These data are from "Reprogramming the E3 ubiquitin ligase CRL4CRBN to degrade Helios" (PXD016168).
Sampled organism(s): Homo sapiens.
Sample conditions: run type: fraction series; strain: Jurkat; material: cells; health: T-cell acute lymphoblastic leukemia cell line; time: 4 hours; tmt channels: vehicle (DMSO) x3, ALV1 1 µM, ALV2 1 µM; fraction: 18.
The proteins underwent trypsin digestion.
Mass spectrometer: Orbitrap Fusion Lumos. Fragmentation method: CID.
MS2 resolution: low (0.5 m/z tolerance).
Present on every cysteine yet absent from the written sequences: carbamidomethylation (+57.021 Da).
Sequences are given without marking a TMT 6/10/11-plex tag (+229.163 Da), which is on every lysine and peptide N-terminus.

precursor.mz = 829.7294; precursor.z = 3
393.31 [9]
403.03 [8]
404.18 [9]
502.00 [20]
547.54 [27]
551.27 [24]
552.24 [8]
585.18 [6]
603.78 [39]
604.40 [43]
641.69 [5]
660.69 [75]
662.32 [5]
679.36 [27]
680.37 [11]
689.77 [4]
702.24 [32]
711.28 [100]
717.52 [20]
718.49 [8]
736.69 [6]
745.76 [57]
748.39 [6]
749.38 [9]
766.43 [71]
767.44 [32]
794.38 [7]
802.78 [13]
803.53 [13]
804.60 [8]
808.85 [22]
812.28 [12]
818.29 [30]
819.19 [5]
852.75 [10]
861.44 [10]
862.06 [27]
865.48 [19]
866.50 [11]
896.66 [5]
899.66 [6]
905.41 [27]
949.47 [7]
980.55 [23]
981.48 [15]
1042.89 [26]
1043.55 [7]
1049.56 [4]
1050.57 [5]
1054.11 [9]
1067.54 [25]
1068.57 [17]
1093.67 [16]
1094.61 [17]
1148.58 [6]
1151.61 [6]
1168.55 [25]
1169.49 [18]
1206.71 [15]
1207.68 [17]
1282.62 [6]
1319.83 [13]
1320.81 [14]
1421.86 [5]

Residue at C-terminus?
Residue: arginine (R).

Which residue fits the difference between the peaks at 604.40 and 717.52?
The gap equals 113.12 and corresponds to leucine or isoleucine (L/I), which has a residue mass of 113.08.

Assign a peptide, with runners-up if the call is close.
YPNISCELLTSDVSQM[+15.9949]NDR
Posterior probability: 0.99

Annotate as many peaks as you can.
711.28 b10 2+, 660.69 b9 2+, 766.43 y6, 745.76 b11-H2O 2+, 604.40 b3, 767.44 y6 M+1, 702.24 b10-H2O 2+, 547.54 b7 2+, 679.36 y5, 905.41 b14 2+, 1042.89 b16 2+, 1067.54 y9, 1168.55 y10, 551.27 y4, 980.55 y8, 717.52 b4, 865.48 y7, 1169.49 y10 M+1, 1068.57 y9 M+1, 1093.67 b7, 1206.71 b8, 981.48 y8 M+1, 1320.81 b9 M+1, 1319.83 b9, 812.28 b12 2+, 680.37 y5 M+1, 866.50 y7 M+1, 861.44 b13 2+, 852.75 b13-H2O 2+, 404.18 y3, 393.31 b1, 749.38 y6-NH3, 718.49 b4 M+1, 552.24 y4 M+1, 1151.61 y10-NH3, 748.39 y6-H2O, 585.18 y10 2+, 662.32 y5-NH3, 1050.57 y9-NH3, 641.69 y11 2+, 1049.56 y9-H2O

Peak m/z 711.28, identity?
m/z 711.28 is labelled b10 2+, which refers to the first 10 residues (YPNISCELLT), charge 2+.